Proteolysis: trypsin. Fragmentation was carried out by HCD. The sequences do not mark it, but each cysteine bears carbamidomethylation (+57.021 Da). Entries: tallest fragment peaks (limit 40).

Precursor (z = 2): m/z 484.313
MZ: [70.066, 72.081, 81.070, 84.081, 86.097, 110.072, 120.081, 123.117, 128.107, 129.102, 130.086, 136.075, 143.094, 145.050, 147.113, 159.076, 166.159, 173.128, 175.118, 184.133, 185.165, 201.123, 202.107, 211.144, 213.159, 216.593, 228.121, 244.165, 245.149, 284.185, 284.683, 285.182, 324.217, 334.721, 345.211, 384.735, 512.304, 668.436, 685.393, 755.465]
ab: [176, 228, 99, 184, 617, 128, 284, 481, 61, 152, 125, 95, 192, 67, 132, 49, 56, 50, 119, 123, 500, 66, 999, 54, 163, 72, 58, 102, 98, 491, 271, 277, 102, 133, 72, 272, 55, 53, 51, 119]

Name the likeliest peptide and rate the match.
VISPLLTPK [99%]

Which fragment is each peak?
70.066: imm(P) | 72.081: imm(V) | 84.081: imm(K-NH3) | 86.097: imm(L/I) | 129.102: y1-H2O+ | 130.086: y1-NH3+ | 147.113: y1+ | 185.165: a2+ | 213.159: b2+ | 244.165: y2+ | 334.721: y6++ | 345.211: y3+ | 668.436: y6+ | 755.465: y7+

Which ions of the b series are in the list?
b2.